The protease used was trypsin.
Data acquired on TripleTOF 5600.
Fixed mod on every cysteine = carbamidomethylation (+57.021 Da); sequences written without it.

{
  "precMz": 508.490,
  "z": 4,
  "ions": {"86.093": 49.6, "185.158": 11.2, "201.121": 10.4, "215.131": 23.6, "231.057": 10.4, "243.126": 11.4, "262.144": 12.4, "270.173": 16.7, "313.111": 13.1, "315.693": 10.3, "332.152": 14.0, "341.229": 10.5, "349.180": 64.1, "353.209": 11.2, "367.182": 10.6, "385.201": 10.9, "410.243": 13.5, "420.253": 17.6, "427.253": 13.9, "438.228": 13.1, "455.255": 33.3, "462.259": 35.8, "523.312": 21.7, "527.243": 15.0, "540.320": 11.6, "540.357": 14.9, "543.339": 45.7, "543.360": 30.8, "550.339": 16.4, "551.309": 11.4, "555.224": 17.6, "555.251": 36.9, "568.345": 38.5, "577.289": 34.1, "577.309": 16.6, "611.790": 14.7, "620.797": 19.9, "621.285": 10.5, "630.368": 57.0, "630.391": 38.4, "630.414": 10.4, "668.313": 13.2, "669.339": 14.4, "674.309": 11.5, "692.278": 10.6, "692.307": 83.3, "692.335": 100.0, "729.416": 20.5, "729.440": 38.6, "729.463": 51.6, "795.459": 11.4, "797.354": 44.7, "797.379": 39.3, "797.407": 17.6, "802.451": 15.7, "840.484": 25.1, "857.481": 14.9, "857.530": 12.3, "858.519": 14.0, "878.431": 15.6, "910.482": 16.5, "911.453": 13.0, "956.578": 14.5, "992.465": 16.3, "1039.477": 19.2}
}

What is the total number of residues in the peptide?
19 residues in total.

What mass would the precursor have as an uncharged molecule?
Evaluating 4 × (m/z − 1.00728) gives 2029.931 Da.

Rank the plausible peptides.
#1 SSHSGVLEIENSVDDLSSR: confident, 99%

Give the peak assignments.
mz,ion
332.152,y3-NH3
349.180,y3
462.259,y4
555.251,b6
577.289,y5
611.790,b12-H2O²⁺
620.797,b12²⁺
674.309,y6-H2O
692.307,y6
797.379,b8
878.431,y8
992.465,y9